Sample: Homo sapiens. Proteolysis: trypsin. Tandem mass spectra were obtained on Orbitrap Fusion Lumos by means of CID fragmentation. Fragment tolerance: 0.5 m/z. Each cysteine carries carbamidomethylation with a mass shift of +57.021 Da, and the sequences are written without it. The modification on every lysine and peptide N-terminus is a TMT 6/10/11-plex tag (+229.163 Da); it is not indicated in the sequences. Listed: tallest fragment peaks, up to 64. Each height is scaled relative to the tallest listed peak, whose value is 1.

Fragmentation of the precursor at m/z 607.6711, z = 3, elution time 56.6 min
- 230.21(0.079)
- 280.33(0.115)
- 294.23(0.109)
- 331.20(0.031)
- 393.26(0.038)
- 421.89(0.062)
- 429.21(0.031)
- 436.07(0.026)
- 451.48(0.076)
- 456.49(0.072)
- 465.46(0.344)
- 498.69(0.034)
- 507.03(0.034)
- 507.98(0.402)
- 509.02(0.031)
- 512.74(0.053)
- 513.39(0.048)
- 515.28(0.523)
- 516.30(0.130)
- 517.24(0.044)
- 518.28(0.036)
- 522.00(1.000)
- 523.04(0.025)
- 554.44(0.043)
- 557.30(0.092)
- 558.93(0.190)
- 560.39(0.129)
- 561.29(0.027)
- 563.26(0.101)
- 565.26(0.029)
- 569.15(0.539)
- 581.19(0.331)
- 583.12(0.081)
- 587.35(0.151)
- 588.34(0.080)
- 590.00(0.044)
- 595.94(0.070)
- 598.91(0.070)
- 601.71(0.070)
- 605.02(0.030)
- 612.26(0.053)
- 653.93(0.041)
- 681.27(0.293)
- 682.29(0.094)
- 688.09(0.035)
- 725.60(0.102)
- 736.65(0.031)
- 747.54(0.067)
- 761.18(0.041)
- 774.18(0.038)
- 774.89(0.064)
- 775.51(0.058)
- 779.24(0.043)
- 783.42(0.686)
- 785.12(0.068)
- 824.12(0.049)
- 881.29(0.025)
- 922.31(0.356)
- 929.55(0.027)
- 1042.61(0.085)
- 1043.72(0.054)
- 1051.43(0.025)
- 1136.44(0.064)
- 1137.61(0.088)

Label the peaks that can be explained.
b1++ (294.23); y3+ (331.20); b5++ (465.46); y5+ (515.28); y5+ iso1 (516.30); b6++ (522.00); y11-H2O++ (560.39); y11++ (569.15); b1+ (587.35); b8-H3PO4++ (605.02); y7-H3PO4+ (681.27); b11-H3PO4++ (725.60); y7+ (779.24); b12++ (824.12); b5+ (929.55); b6+ (1042.61); b6+ iso1 (1043.72); y11+ (1137.61)

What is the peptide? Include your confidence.
KPTGSLPS(+79.97)PSGVR [0.99]

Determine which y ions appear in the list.
y3, y5, y7 and y11.

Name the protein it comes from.
Echinoderm microtubule-associated protein-like 1 (EML1, O00423), residues 106 to 118.